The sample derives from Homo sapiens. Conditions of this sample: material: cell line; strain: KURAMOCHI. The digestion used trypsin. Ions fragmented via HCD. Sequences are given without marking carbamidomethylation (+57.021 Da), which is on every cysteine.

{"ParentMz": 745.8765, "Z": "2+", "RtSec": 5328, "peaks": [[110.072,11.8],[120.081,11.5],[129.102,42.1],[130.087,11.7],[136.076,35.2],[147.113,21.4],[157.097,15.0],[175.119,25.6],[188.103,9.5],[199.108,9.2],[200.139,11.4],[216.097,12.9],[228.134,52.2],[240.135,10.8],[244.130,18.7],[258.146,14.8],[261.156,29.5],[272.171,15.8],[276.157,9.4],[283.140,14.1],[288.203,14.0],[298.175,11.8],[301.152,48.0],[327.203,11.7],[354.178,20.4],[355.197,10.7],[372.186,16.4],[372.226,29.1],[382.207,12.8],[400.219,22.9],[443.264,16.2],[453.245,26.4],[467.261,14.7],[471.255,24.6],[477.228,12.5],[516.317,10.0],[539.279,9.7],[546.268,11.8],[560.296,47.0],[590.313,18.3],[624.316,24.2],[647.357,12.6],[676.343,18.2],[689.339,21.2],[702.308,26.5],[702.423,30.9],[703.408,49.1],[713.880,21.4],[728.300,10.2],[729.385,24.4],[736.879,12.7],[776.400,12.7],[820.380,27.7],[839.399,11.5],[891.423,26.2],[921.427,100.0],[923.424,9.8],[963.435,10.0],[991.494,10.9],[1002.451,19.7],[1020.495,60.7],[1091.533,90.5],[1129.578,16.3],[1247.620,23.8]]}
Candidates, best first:
1. SGVGVAVTMEPCRK (confidence 0.99)
Modified residues: only the fixed ones
Molecular formula: C61H107N19O20S2
Precursor mass error: +0.2 ppm
Bond coverage: 9 of 13
Protein match: Kelch-like ECH-associated protein 1 (KEAP1, Q14145)
Protein positions: 602-615
Fragment ions:
- y7, 921.427
- y9, 1091.533
- y8, 1020.495
- internal-GVA, 228.134
- b4, 301.152
- y4, 560.296
- y1-H2O, 129.102
- a5, 372.226
- y6, 820.380
- b6-H2O, 453.245
- b6, 471.255
- y11++, 624.316
- y11, 1247.620
- b5, 400.219
- y1, 147.113
- y5, 689.339
- b3, 244.130
- a6, 443.264
- internal-GV, 157.097
- b4-H2O, 283.140
- b5-H2O, 382.207
- y9++, 546.268
- y1-NH3, 130.087
- internal-VGVA, 327.203